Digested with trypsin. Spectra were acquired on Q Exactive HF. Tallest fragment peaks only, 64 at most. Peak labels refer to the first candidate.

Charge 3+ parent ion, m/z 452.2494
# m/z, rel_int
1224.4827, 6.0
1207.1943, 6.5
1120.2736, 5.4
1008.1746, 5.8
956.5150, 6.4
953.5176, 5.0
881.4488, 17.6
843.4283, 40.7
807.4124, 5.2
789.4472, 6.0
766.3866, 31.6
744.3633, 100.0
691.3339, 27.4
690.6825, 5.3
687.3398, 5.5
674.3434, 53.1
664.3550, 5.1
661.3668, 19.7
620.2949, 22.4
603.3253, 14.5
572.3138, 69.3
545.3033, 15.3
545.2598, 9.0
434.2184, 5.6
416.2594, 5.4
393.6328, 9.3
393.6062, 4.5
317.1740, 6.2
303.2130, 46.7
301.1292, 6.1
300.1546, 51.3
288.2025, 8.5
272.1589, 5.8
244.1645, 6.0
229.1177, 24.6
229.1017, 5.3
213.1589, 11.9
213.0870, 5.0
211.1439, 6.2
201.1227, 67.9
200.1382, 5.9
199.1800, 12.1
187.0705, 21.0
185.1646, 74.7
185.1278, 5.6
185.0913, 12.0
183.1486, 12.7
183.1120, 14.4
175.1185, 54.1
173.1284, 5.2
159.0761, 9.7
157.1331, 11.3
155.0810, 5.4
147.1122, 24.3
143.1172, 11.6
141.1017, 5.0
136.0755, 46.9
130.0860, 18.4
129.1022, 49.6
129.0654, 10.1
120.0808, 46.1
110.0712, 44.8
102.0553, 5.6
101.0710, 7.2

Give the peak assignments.
y(1) = 175.12 | a(2) = 185.16 | b(2) = 213.16 | internal LDA = 300.15 | y(2) = 303.21 | y(5) = 572.31 | y(6) = 687.34 | y(7) = 744.36 | y(8) = 843.43 | y(9) = 956.52

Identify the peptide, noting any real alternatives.
  VLDALVGDGPDKR	99%

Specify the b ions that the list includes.
b2.

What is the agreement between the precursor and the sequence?
Taking 452.2490 as the calculated m/z, the error equals +0.8 ppm.

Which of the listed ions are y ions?
y1, y2, y5, y6, y7, y8 and y9.